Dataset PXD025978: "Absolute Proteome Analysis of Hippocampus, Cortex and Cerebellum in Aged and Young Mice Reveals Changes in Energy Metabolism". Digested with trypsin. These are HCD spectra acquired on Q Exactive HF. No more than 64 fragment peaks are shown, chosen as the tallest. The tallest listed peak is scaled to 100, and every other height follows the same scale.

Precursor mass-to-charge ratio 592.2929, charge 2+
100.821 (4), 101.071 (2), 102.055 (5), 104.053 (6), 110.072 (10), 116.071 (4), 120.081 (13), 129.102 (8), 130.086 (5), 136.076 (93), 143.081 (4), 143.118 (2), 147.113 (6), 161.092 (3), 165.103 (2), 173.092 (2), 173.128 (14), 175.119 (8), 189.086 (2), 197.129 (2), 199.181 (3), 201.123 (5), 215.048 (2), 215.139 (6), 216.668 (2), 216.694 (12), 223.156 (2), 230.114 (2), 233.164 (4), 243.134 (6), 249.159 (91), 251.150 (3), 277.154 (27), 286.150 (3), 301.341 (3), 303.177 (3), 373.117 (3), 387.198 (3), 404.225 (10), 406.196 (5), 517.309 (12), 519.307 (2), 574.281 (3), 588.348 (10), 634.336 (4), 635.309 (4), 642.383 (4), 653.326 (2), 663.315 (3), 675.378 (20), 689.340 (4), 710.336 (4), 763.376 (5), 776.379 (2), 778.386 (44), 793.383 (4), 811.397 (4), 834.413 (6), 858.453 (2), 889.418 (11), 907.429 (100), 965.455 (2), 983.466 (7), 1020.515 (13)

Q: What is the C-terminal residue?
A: Arginine, R.

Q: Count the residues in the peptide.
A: It has 10 residues.

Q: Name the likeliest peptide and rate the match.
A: YLECSALTQR
Probability: 0.99

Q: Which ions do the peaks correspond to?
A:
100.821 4 none
101.071 2 imm Q
102.055 5 imm E
104.053 6 none
110.072 10 none
116.071 4 none
120.081 13 none
129.102 8 none
130.086 5 none
136.076 93 imm Y
143.081 4 none
143.118 2 none
147.113 6 none
161.092 3 none
165.103 2 none
173.092 2 none
173.128 14 none
175.119 8 y1
189.086 2 none
197.129 2 internal LT-H2O
199.181 3 none
201.123 5 none
215.048 2 none
215.139 6 internal LT
216.668 2 none
216.694 12 none
223.156 2 none
230.114 2 internal TQ
233.164 4 none
243.134 6 internal LE
249.159 91 a2
251.150 3 none
277.154 27 b2
286.150 3 y2-NH3
301.341 3 none
303.177 3 y2
373.117 3 none
387.198 3 y3-NH3
404.225 10 y3
406.196 5 b3
517.309 12 y4
519.307 2 none
574.281 3 none
588.348 10 y5
634.336 4 none
635.309 4 none
642.383 4 none
653.326 2 none
663.315 3 none
675.378 20 y6
689.340 4 none
710.336 4 none
763.376 5 none
776.379 2 none
778.386 44 y7
793.383 4 none
811.397 4 none
834.413 6 none
858.453 2 none
889.418 11 y8-H2O
907.429 100 y8
965.455 2 none
983.466 7 none
1020.515 13 y9